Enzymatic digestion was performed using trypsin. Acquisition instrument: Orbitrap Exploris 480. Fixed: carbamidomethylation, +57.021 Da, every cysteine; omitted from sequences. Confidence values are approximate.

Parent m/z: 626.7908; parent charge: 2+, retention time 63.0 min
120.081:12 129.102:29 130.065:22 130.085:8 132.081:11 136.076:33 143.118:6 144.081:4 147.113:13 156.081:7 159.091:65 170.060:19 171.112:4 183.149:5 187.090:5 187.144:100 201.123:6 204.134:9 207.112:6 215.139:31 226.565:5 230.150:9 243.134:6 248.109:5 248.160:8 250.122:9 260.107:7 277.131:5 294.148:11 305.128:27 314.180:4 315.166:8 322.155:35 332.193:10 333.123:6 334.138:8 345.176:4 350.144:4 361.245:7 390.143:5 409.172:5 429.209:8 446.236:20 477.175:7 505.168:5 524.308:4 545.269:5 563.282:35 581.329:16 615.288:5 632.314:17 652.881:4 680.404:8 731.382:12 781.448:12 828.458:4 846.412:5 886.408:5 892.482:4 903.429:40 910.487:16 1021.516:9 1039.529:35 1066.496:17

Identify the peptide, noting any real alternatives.
WYGDVWNQGK
Confidence: 99%
Could also be: none

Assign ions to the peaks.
{"y1-H2O": 129.102, "y1-NH3": 130.085, "immonium Y": 136.076, "y1": 147.113, "immonium W": 159.091, "y2": 204.134, "y3-H2O": 314.180, "y3-NH3": 315.166, "a2": 322.155, "y3": 332.193, "y4-NH3": 429.209, "y4": 446.236, "y5-NH3": 615.288, "y5": 632.314, "y6": 731.382, "y7": 846.412, "y8-NH3": 886.408, "y8": 903.429, "y9": 1066.496}

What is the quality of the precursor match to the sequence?
Calc. m/z 626.7909, error -0.2 ppm.

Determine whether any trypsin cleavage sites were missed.
None.